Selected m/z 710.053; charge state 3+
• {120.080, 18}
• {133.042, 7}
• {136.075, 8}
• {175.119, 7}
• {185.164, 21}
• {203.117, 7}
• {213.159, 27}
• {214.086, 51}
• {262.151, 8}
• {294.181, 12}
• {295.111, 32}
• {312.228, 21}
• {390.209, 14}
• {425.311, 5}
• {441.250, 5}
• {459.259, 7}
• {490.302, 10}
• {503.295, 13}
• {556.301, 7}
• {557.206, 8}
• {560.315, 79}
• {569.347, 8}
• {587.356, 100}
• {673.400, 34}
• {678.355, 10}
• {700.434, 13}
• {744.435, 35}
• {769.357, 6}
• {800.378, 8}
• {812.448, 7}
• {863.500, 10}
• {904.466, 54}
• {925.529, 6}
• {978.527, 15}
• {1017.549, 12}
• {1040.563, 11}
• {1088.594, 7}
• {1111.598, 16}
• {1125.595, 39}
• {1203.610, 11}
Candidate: IVVLSGDQLDALC[+57.0215]ALGLQSR (99%)
Theoretical neutral mass: 2127.1358 Da; Explained intensity: 51%; Species: Mycobacterium tuberculosis; Neutral mass: 2127.137 Da
Interpreted peaks: 560.315 [y5]; 904.466 [y8]; 744.435 [y7]; 673.400 [y6]; 213.159 [b2]; 312.228 [b3]; 185.164 [a2]; 1111.598 [b11]; 390.209 [y3]; 503.295 [y4]; 1017.549 [y9]; 1040.563 [b10]; 1203.610 [y11]; 262.151 [y2]; 812.448 [b8]; 175.119 [y1]; 1088.594 [y10]; 133.042 [C(cam) immonium]; 925.529 [b9]; 425.311 [b4]
Further peaks fit a co-eluting peptide: FM[+15.9949]FDYIPPVFK/2 at m/z 710.35, with 294.181 [y2]; 295.111 [b2]; 490.302 [y4]; 557.206 [b4]; 587.356 [y5]; 700.434 [y6]; 863.500 [y7]; 978.527 [y8]; 1125.595 [y9]

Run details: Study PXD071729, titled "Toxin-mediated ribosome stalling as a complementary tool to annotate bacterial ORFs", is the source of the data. Origin (species): Mycobacterium tuberculosis H37Rv. The peptides come from proteins digested with trypsin. The spectra were recorded on Orbitrap Eclipse.